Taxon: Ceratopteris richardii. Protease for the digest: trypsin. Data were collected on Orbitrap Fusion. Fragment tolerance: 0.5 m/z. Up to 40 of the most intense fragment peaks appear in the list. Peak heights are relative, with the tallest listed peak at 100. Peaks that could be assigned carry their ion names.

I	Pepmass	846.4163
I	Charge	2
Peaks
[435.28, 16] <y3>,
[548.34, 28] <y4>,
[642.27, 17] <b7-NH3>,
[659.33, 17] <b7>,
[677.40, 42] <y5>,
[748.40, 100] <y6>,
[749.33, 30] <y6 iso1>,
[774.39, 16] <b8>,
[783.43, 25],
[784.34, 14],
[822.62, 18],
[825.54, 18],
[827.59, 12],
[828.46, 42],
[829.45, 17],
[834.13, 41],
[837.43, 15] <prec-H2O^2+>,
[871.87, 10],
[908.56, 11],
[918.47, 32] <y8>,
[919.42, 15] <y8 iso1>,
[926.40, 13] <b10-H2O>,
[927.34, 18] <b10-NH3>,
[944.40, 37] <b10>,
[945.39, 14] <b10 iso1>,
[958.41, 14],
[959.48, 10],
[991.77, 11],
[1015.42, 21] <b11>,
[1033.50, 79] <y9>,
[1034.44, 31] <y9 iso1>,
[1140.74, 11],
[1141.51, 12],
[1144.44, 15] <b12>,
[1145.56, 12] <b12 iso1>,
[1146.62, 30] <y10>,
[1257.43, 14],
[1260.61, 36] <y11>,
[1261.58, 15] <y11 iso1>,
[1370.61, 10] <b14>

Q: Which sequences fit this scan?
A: ASDSANLDAVAELLM[Oxidation]R
Confidence in the match: 0.99

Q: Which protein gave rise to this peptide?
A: glutamate synthase (ferredoxin) (KP509_38G027700, A0A8T2Q2J3), residues 370 to 385.

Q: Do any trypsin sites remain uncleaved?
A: No site was missed.